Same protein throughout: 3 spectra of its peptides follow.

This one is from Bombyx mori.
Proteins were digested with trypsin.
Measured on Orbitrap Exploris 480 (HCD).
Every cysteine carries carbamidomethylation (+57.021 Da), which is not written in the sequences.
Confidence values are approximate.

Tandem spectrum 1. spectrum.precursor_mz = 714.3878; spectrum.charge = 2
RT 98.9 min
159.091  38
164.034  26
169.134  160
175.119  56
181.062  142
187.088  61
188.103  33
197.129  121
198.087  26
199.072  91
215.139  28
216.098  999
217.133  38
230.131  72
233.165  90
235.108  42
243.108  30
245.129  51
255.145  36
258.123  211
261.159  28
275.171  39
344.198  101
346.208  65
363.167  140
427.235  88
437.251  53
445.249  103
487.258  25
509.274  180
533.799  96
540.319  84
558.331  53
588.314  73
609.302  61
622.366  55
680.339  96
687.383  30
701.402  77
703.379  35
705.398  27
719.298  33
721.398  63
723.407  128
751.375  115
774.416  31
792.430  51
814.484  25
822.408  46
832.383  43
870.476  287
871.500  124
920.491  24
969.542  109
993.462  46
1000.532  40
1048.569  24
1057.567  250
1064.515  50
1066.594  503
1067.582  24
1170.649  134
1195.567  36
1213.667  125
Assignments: 175.119 y1 +R, 487.258 y5, 588.314 y6 +T, 701.402 y7 +L, 814.484 y8 +L, 871.500 y9 +G, 1000.532 y10 +E, 1057.567 y11 +G, 1170.649 y12 +L, 258.123 b2 +AW, 255.145 y2-NH3, 230.131 a2, 159.091 immonium W
Call: AWLGEGLLTASGPR
Certainty: confident
Further peaks fit a co-eluting peptide: SQFPVFTIYAQK, charge 2, m/z 714.89; its peaks: 216.098 b2, 275.171 y2, 346.208 y3, 363.167 b3, 509.274 y4, 723.407 y6, 870.476 y7, 920.491 b8, 969.542 y8, 1066.594 y9, 1213.667 y10

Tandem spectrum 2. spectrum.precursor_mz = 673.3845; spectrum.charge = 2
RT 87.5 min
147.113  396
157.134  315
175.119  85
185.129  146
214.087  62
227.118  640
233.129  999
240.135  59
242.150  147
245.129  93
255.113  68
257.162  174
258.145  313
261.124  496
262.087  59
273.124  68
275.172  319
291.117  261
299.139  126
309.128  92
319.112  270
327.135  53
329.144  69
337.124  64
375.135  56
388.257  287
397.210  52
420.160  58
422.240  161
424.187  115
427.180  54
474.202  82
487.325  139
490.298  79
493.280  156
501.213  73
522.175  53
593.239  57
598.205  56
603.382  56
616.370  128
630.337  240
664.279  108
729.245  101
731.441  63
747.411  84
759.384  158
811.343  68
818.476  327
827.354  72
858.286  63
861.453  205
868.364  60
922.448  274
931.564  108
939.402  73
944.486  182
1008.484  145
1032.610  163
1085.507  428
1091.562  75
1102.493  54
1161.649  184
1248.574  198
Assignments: 175.119 y1 +R, 490.298 y4 +TTL, 603.382 y5 +I, 731.441 y6 +Q, 818.476 y7 +S, 931.564 y8 +L, 1032.610 y9 +T, 1161.649 y10 +E, 185.129 b2 +AI, 397.210 b4-H2O, 157.134 a2
Call: AIETLSQITTLR
Certainty: fairly confident

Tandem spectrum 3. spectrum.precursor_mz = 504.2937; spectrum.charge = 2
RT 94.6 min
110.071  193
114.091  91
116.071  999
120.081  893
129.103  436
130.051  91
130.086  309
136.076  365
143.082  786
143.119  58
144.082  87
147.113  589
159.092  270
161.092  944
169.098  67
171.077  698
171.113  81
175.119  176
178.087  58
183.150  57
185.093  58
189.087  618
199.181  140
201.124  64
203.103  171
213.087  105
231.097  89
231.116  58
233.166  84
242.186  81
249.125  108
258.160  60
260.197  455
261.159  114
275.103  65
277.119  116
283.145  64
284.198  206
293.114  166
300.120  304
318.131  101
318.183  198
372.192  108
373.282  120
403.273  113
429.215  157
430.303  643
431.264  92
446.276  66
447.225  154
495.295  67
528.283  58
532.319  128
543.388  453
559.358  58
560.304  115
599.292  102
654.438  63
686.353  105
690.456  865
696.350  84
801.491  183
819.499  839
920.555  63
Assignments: 147.113 y1 +K, 260.197 y2 +L, 373.282 y3 +L, 430.303 y4 +G, 543.388 y5 +L, 690.456 y6 +F, 819.499 y7 +E, 920.555 y8 +T, 189.087 b2 +ST, 318.131 b3 +E, 129.103 y1-H2O, 130.086 y1-NH3, 242.186 y2-H2O, 801.491 y7-H2O, 171.077 b2-H2O, 300.120 b3-H2O, 161.092 a2, 143.119 int LG-CO, 171.113 int LG, 203.103 int TE-CO, 213.087 int TE-H2O, 231.097 int TE, 233.166 int FL-CO, 249.125 int EF-CO, 261.159 int FL, 277.119 int EF, 284.198 int LGL, 318.183 int FLG, 431.264 int FLGL, 447.225 int EFLG, 120.081 immonium F
Call: STEFLGLLK
Certainty: confident

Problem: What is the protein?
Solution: CYP4L6 (CYP4L6, B1AAB4).

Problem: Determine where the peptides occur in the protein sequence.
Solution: STEFLGLLK (49-57), AWLGEGLLTASGPR (106-119), AIETLSQITTLR (199-210).

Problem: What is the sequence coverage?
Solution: They cover 35 of 499 residues (7%).